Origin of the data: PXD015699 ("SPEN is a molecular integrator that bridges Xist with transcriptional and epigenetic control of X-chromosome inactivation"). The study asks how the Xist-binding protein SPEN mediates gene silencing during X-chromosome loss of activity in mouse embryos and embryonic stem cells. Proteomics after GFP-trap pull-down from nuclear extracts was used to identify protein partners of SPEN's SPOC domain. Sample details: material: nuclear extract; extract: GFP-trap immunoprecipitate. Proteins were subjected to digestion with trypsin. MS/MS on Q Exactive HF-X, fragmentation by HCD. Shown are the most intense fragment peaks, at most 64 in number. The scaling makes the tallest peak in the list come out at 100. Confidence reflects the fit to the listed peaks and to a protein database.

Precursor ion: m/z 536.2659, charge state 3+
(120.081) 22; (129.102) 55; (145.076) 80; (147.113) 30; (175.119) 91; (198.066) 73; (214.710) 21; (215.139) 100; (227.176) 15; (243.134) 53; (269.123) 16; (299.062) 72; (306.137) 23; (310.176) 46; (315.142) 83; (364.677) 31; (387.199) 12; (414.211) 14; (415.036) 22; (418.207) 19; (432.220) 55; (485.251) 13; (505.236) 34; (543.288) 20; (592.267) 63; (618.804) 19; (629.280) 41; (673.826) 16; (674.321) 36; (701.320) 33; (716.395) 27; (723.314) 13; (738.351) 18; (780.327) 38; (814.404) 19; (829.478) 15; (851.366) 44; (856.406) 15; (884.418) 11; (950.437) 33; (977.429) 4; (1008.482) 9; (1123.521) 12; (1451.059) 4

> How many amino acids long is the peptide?
Residues: 14.

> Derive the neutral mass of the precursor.
1605.776 Da, obtained as 3 × (m/z − 1.00728).

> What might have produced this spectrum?
LEQIDGHISEHNSK (near certain)

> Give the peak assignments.
129.102 [y1-18], 147.113 [y1], 215.139 [a2], 243.134 [b2], 485.251 [y4], 618.804 [y11(2+)], 673.826 [y12-18(2+)], 674.321 [y12-17(2+)], 701.320 [y6], 738.351 [y13-18(2+)], 814.404 [y7], 1008.482 [y9], 1123.521 [y10]

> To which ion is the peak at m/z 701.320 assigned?
m/z 701.320, ion y6, the last 6 residues (SEHNSK), charge 1+.

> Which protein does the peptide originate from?
Structural maintenance of chromosomes protein 4 (Smc4, Q8CG47), residues 1016 to 1029.